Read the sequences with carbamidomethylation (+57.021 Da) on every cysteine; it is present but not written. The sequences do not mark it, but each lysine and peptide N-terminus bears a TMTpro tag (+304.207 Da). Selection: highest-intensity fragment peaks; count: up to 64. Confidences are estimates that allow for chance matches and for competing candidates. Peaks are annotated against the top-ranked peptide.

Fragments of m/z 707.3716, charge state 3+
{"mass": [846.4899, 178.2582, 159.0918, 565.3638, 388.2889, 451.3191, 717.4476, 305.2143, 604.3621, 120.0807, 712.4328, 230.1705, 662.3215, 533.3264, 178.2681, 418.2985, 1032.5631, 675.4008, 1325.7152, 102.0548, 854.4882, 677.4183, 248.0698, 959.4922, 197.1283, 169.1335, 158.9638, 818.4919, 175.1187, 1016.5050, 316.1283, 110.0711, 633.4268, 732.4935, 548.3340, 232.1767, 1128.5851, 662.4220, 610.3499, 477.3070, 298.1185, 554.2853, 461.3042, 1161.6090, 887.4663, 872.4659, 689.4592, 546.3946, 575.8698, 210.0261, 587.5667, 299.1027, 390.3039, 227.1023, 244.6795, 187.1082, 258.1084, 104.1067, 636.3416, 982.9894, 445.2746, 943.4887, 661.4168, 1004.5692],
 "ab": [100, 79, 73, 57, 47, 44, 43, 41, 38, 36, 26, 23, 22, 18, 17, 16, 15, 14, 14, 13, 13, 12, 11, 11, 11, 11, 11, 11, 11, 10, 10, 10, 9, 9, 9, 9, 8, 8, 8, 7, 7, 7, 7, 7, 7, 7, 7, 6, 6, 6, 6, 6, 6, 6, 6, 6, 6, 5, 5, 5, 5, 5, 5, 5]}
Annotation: y1 at 451.3191 | y2 at 565.3638 | y3 at 712.4328 | y4 at 872.4659 | y5 at 959.4922 | b1 at 418.2985 | b2 at 533.3264 | b3 at 604.3621 | b4 at 717.4476 | b5 at 846.4899 | b6 at 1032.5631 | b7 at 1161.6090 | y2-NH3 at 548.3340 | a1 at 390.3039 | a5 at 818.4919 | a6 at 1004.5692 | int SC at 248.0698 | int EW-H2O at 298.1185 | int EW at 316.1283 | imm(E) at 102.0548 | imm(F) at 120.0807 | imm(W) at 159.0918 | whole tag at 305.2143
First choice: LDALEWESCFNK
ID confidence: 99%
Calculated monoisotopic mass: 2119.0905 Da
Cleavages seen: 11 of 11
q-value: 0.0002
Protein: Golgi-specific brefeldin A-resistance guanine nucleotide exchange factor 1 (Gbf1, Q6DFZ1)
Measured neutral mass: 2119.093 Da
Order not fixed by the main ion series: none

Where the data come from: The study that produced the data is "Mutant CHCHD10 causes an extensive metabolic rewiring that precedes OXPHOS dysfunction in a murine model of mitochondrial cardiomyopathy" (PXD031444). This one is from Mus musculus. Heart tissue was minced, homogenized and lysed in 9 M urea, 50 mM Tris pH 8 with phosphatase and protease inhibitors. LC-MS/MS was run on an Orbitrap Fusion Lumos. Sample details: material: heart. Digested with trypsin. The instrument in this experiment was Orbitrap Fusion Lumos; ions were fragmented by HCD.